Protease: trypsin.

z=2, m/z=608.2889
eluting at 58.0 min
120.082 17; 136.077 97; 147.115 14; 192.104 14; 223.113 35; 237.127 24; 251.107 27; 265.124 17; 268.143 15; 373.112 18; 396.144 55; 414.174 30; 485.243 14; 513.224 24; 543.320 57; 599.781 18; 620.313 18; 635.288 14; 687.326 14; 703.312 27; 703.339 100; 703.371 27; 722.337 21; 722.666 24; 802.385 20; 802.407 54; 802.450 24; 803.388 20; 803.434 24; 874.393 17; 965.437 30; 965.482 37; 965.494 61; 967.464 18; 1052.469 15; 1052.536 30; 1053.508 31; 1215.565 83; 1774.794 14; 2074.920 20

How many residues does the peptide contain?
A total of 10 residues.

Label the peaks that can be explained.
- 147.115: y1
- 543.320: y5
- 703.339: y6
- 802.407: y7
- 965.482: y8
- 1052.536: y9
- 251.107: b2
- 414.174: b3
- 223.113: a2
- 599.781: precursor-NH3++
- 136.077: imm. Y

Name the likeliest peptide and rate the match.
YSYVC[Carbamidomethyl]PDLAK
Match confidence: 99%
Could also be: n/a